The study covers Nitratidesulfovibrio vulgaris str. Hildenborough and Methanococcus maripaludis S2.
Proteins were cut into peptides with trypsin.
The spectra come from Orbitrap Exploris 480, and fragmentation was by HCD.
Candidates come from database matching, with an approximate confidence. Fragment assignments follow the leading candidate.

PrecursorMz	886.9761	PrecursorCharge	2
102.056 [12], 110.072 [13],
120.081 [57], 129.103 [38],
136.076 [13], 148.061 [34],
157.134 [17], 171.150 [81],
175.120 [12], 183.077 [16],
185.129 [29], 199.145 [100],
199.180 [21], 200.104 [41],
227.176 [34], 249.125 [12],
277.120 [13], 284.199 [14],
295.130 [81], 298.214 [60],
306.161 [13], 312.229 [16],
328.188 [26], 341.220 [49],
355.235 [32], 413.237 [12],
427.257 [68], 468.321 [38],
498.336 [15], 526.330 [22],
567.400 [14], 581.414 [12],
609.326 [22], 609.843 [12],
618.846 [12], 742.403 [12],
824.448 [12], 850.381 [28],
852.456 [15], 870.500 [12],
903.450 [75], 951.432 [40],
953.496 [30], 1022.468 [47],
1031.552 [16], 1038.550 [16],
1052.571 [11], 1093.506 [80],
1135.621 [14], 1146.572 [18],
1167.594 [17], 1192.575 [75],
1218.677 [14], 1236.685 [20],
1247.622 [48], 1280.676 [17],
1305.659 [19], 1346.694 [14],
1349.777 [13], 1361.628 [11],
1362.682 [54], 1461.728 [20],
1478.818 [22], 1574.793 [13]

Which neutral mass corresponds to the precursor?
Take the m/z, subtract 1.00728, multiply what remains by 2, and you get 1771.938 Da.

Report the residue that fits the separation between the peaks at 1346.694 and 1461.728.
The gap amounts to 115.034; the matching residue is aspartate (D) at residue mass 115.027.

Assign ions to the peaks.
102.056 [imm E]; 120.081 [imm F]; 148.061 [y1]; 171.150 [a2]; 199.145 [b2]; 277.120 [y2-H2O]; 295.130 [y2]; 312.229 [b3]; 328.188 [internal VLD]; 427.257 [b4]; 526.330 [b5]; 609.326 [internal PPATIE]; 609.843 [b12-H2O²⁺]; 618.846 [b12²⁺]; 742.403 [b7]; 870.500 [b8]; 903.450 [y8]; 1031.552 [y9]; 1146.572 [y10]; 1218.677 [b12-H2O]; 1236.685 [b12]; 1247.622 [y11]; 1346.694 [y12]; 1349.777 [b13]; 1461.728 [y13]; 1478.818 [b14]; 1574.793 [y14]

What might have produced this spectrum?
VVLDVTDKPPATIEFE - secure
Looks chimeric with: LIAIGIVAATGDETATEK (2+, m/z 886.99): 227.176 [b2]; 298.214 [b3]; 468.321 [b5]; 850.381 [y8]; 951.432 [y9]; 1022.468 [y10]; 1093.506 [y11]; 1192.575 [y12]; 1305.659 [y13]; 1362.682 [y14]